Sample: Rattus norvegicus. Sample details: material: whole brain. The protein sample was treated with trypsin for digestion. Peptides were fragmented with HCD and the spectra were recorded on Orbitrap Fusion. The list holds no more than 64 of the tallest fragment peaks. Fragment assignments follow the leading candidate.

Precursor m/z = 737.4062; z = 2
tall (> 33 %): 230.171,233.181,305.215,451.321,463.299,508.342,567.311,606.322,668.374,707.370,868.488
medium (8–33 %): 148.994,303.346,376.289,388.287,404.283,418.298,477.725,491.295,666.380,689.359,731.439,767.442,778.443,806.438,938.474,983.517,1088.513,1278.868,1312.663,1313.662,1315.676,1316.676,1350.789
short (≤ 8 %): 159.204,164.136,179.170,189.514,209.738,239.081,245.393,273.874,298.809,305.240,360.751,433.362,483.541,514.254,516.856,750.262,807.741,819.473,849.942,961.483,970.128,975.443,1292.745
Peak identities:
ion	m/z
y1 +K(tmtpro)	451.321
y2 +G	508.342
y3 +C(cam)	668.374
y4 +V	767.442
y5 +T	868.488
y6 +D	983.517
b1 +(tmtpro)-W	491.295
b2 +D	606.322
b3 +T	707.370
b4 +V	806.438
b3-H2O	689.359
a1	463.299
a4	778.443
cleaved tag	305.215
Match: (tmtpro)-WDTVC(cam)GK(tmtpro)
How sure: almost certain, 99%
Molecular formula: C53[13C]14H106N12[15N]4O18S
Calculated mass: 1472.7943 Da
Bonds covered: 6 of 6
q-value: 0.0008
From protein: Microtubule-actin cross-linking factor 1 (Macf1, D3ZHV2)
Organism: Rattus norvegicus
Residues the ladder does not order: none